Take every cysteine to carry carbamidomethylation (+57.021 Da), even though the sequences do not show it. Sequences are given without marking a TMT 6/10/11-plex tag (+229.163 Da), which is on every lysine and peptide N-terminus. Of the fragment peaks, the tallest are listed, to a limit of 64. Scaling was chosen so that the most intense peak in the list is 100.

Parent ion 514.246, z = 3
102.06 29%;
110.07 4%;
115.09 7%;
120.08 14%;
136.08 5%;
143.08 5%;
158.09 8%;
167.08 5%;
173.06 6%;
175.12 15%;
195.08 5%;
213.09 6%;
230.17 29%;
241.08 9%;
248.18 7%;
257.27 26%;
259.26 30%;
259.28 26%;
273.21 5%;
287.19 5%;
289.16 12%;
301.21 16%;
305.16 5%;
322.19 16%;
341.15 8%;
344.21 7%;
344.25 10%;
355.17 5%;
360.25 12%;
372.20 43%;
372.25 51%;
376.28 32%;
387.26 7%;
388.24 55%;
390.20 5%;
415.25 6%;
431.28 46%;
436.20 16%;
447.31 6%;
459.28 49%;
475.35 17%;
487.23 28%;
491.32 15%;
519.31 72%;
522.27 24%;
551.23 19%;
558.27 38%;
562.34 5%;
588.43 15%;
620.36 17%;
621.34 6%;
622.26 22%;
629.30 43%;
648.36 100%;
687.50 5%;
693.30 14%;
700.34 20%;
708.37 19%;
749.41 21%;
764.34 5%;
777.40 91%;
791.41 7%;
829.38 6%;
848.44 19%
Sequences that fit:
1. AAFEEAAADM[Oxidation]GGR, very high
Modifications: oxidation on M10; Elemental formula: C61[13C]4H102N17[15N]O23S; Calculated mass: 1539.7190 Da; Protein: Uncharacterized protein YqjE (yqjE, P54542); Organism: Bacillus subtilis; Order not shown by the fragments: none
Fragment annotation: y1 175.12 | y3 289.16 | y4 436.20 | y5 551.23 | y6 622.26 | y7 693.30 | y8 764.34 | b1 301.21 | b2 372.25 | b3 519.31 | b4 648.36 | b5 777.40 | b6 848.44 | y1-17 158.09 | y4-64 372.20 | y5-64 487.23 | y6-64 558.27 | y7-64 629.30 | y8-64 700.34 | y9-64 829.38 | a1 273.21 | a2 344.25 | a3 491.32 | a4 620.36 | a5 749.41 | imm E 102.06 | imm F 120.08 | whole tag 230.17

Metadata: The biological source of the sample is Bacillus subtilis PY79. Experimental condition: strain: PY79; material: mature spores; extract: high pH reversed-phase peptide fraction; fraction: 1. The peptides come from proteins digested with trypsin. Instrument for these spectra: Orbitrap Fusion.